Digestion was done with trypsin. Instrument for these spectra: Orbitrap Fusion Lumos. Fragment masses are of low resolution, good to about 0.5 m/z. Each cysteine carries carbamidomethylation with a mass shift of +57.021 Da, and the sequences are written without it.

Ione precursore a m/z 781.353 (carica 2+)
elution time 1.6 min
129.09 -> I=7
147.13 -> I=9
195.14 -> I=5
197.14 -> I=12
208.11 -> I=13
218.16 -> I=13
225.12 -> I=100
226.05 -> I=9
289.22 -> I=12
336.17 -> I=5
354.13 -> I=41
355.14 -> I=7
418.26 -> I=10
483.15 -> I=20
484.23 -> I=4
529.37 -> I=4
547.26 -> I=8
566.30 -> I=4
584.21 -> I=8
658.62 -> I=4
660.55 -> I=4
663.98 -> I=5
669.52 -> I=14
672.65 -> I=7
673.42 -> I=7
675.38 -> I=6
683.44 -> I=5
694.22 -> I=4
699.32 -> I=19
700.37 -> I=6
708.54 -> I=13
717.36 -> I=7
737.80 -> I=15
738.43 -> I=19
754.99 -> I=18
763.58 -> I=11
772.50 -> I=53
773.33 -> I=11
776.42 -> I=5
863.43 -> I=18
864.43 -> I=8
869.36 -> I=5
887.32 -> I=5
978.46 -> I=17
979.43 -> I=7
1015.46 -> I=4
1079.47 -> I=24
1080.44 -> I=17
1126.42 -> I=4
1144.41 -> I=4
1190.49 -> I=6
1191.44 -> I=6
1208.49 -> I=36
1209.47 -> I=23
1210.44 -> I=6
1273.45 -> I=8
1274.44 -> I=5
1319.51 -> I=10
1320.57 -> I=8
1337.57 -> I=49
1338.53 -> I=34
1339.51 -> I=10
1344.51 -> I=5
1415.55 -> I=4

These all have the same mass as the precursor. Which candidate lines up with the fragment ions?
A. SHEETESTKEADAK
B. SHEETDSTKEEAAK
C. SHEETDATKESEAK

SHEETDSTKEEAAK, option B.

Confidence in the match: very strong
Fragment matches:
m/z 147.13: y1
m/z 218.16: y2
m/z 289.22: y3
m/z 418.26: y4
m/z 547.26: y5
m/z 675.38: y6
m/z 776.42: y7
m/z 863.43: y8
m/z 978.46: y9
m/z 1079.47: y10
m/z 1208.49: y11
m/z 1337.57: y12
m/z 669.52: y12^2
m/z 737.80: y13^2
m/z 225.12: b2
m/z 354.13: b3
m/z 483.15: b4
m/z 584.21: b5
m/z 699.32: b6
m/z 887.32: b8
m/z 1015.46: b9
m/z 1144.41: b10
m/z 1273.45: b11
m/z 1344.51: b12
m/z 1415.55: b13
m/z 708.54: b13^2
m/z 129.09: y1-H2O
m/z 529.37: y5-H2O
m/z 1190.49: y11-H2O
m/z 1319.51: y12-H2O
m/z 336.17: b3-H2O
m/z 566.30: b5-H2O
m/z 869.36: b8-H2O
m/z 1126.42: b10-H2O
m/z 197.14: a2
m/z 772.50: p-H2O^2
m/z 355.14: b3+i
m/z 484.23: b4+i
m/z 700.37: b6+i
m/z 864.43: y8+i
m/z 979.43: y9+i
m/z 1080.44: y10+i
m/z 1209.47: y11+i
m/z 1274.44: b11+i
m/z 1338.53: y12+i